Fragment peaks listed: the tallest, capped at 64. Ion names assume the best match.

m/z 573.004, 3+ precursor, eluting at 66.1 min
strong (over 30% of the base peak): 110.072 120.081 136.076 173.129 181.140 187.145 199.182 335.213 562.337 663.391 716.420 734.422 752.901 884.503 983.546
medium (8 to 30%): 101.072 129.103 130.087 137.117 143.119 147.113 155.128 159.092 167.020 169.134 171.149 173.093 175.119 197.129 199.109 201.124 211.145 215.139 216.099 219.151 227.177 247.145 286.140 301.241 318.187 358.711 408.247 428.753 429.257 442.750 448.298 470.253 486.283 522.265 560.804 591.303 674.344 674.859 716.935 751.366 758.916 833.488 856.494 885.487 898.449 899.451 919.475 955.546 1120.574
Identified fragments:
y1 181.140
y3 335.213
y4 448.298
y5 562.337
y6 663.391
y7 734.422
y8 833.488
y13++ 716.420
b3 286.140
b6 674.344
b8 884.503
b8++ 442.750
b9 983.546
y3-NH3 318.187
y7-H2O++ 358.711
y8-H2O++ 408.247
a8 856.494
Peptide call: GDLPR(+6)EPLVATNLPGR(+6)
Assignment confidence: good
Not ruled out: none close
Formula: C62[13C]12H125N23O23
Monoisotopic mass: 1715.9721 Da
Explained intensity: 34%
Cleavages seen: 9 of 15
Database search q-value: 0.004
From protein: Lamina-associated polypeptide 2, isoform alpha (TMPO, P42166)
Organism: Homo sapiens
Observed mass: 1715.990 Da

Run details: The biological material was derived from Homo sapiens. Experimental condition: strain: SNU-16; material: cells; health: stomach cancer; fraction: fraction 6. Digestion protease: trypsin. Mass spectrometer: Q Exactive. Fragmentation method: HCD.